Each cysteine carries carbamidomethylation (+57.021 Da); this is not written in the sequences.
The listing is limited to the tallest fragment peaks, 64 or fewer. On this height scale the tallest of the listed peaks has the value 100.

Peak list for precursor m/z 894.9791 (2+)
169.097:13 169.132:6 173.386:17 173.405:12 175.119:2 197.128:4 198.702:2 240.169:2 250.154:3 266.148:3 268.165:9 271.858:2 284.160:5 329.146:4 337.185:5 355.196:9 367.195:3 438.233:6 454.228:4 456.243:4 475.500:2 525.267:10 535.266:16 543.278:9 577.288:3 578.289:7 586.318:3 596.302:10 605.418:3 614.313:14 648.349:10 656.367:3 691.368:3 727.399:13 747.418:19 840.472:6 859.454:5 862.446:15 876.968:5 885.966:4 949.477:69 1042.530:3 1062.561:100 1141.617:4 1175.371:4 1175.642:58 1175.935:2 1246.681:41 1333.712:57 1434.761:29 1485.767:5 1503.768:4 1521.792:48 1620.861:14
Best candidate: APVSTSAILSDVISCLR
Reliability: 99%
Mods: only the fixed ones
Chemical formula: C76H133N21O26S
Monoisotopic mass: 1787.9451 Da
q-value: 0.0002
Protein match: Histidine ammonia-lyase (hutH, A0A0D8FXW1)
Location: 450-466
Order not fixed by the main ion series: S14-L16
Annotated peaks: 169.097 (b2); 169.132 (int. PV-CO); 175.119 (y1); 197.128 (int. PV); 240.169 (a3); 250.154 (b3-H2O); 266.148 (int. PVS-H2O); 268.165 (b3); 284.160 (int. PVS); 337.185 (b4-H2O); 355.196 (b4); 438.233 (b5-H2O); 456.243 (b5); 525.267 (b6-H2O); 535.266 (y4); 543.278 (b6); 586.318 (a7); 596.302 (b7-H2O); 614.313 (b7); 648.349 (y5); 727.399 (b8); 747.418 (y6); 859.454 (y16(2+)); 862.446 (y7); 885.966 (p-H2O(2+)); 949.477 (y8); 1042.530 (b11); 1062.561 (y9); 1141.617 (b12); 1175.642 (y10); 1246.681 (y11); 1333.712 (y12); 1434.761 (y13); 1503.768 (y14-H2O); 1521.792 (y14); 1620.861 (y15)

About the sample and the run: The sample derives from Ferrimicrobium acidiphilum DSM 19497. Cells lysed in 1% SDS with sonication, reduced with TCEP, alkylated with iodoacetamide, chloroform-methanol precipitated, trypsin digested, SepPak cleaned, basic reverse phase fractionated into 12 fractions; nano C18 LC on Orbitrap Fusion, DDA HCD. The sample: run type: fraction series; strain: DSM 19497; material: cells; fraction: basic reverse phase fraction 03. The proteins had been digested by trypsin. Setup: Orbitrap Fusion, HCD.